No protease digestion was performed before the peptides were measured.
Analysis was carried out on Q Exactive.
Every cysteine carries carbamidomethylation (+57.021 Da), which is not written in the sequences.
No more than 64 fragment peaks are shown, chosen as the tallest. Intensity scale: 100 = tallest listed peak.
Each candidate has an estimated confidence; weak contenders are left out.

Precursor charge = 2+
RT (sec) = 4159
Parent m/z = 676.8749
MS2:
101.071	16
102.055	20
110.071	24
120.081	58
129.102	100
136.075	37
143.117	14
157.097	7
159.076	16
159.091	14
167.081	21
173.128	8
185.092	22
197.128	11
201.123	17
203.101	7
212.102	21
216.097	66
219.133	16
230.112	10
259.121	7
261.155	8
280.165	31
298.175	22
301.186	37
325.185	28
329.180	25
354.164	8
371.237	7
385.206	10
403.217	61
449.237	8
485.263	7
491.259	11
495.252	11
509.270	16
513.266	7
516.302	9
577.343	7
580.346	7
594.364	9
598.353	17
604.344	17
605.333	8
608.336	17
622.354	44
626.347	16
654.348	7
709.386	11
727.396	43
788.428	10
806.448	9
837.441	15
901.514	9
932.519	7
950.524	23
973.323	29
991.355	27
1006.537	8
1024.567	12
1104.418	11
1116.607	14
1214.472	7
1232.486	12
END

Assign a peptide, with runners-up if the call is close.
SAGLPSLPNLPSLS
Estimated confidence: 0.99

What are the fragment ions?
219.133 = y2 | 403.217 = y4 | 516.302 = y5 | 727.396 = y7 | 1024.567 = y10 | 159.076 = b2 | 216.097 = b3 | 329.180 = b4 | 513.266 = b6 | 626.347 = b7 | 837.441 = b9 | 950.524 = b10 | 201.123 = y2-H2O | 385.206 = y4-H2O | 709.386 = y7-H2O | 495.252 = b6-H2O | 608.336 = b7-H2O | 932.519 = b10-H2O | 1116.607 = b12-H2O | 301.186 = a4 | 598.353 = a7 | 280.165 = internal LPS-H2O | 298.175 = internal LPS | 325.185 = internal LPN | 509.270 = internal PSLPN | 622.354 = internal PSLPNL